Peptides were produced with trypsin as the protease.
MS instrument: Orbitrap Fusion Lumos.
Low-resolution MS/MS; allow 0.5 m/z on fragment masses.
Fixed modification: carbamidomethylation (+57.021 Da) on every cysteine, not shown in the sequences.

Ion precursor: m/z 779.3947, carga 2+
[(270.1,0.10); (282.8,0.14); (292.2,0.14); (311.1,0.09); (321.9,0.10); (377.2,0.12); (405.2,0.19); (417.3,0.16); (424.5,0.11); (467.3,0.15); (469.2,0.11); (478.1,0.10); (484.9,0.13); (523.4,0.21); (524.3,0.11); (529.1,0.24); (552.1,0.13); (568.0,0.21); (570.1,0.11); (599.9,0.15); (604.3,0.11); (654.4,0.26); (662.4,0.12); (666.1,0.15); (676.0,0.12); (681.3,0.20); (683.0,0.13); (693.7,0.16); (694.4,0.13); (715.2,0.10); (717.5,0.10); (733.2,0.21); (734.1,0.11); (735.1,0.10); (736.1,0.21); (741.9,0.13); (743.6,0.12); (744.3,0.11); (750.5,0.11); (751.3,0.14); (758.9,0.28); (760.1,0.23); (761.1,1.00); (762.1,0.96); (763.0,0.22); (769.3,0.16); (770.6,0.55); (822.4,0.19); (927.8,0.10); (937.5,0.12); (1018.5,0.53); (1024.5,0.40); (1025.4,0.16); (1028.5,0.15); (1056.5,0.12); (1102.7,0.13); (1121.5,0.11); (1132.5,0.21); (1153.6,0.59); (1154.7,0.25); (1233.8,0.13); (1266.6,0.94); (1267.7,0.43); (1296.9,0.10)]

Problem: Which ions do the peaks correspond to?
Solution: b2 292.2 | a3 377.2 | b3 405.2 | y3 417.3 | b5-NH3 604.3 | precursor-H2O^2 770.6 | y6 822.4 | y7 937.5 | y8 1024.5 | y8 iso1 1025.4 | b8 1028.5 | y9 1153.6 | y9 iso1 1154.7 | y10 1266.6 | y10 iso1 1267.7

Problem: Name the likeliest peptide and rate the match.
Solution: YKLESDYEILER
How sure: 99%